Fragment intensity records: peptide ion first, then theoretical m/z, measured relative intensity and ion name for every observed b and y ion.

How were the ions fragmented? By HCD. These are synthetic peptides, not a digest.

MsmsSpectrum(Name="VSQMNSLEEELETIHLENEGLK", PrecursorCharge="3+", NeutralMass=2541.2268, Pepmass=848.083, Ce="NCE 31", mass_to_charge=[147.1128,159.1128,187.1077,315.1663,317.2183,446.2068,470.2484,560.3038,641.8355,647.2817,689.3464,698.3776,802.4305,827.4202,891.9415,939.4894,948.4835,991.9995,1049.0210,1052.5735,1114.5411,1153.6212,1282.6637,1395.7478,1524.7904,1653.8330], relInt=[33,27,25,35,23,11,21,33,11,10,35,15,56,33,60,100,28,34,34,25,18,21,45,27,13,17], assignment=["y1","y3^2","b2","b3","y3","b4","y8^2","y5","y11^2","b6","y6","y12^2","y7","y14^2","y15^2","y8","y16^2","y17^2","y18^2","y9","y19^2","y10","y11","y12","y13","y14"])

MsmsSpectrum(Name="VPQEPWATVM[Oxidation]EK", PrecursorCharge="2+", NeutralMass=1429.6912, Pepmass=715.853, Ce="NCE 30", mass_to_charge=[147.1128,197.1284,276.1554,325.1870,423.1908,440.7153,454.2296,489.2417,522.2592,551.2824,553.7630,617.7922,623.3069,666.3187,694.3440,737.3617,808.3988,880.4233,909.4465,977.4761,1008.5149,1106.5187,1155.5503,1234.5773,1284.5929,1331.6300], relInt=[4,13,4,9,12,1,36,14,7,1,1,2,12,100,13,1,2,7,2,88,2,21,1,11,1,2], assignment=["y1","b2","y2","b3","y3","y7^2","b4","y8^2","y4","b5","y9^2","y10^2","y5","y11^2","y6","b6","b7","y7","b8","y8","b9","y9","b10","y10","b11","y11"])

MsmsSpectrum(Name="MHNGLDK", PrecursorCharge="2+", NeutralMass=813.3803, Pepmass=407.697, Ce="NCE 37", mass_to_charge=[147.1128,262.1397,269.1067,342.1772,432.2453,546.2882], relInt=[78,78,100,21,17,41], assignment=["y1","y2","b2","y6^2","y4","y5"])

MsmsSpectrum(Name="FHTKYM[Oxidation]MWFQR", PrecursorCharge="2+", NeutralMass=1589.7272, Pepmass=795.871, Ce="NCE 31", mass_to_charge=[175.1190,285.1346,386.1823,450.2459,722.3367,1077.4645,1306.6071], relInt=[8,100,8,6,8,11,23], assignment=["y1","b2","b3","y3","y10^2","y7","y9"])

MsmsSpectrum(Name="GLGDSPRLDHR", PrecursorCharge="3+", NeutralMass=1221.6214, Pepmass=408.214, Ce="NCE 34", mass_to_charge=[171.1128,175.1190,312.1779,397.2250,398.7192,427.2048,440.7410,498.2545,526.7653,540.2889], relInt=[12,44,100,3,3,3,26,4,56,4], assignment=["b2","y1","y2","y6^2","b8^2","y3","y7^2","y8^2","y9^2","y4"])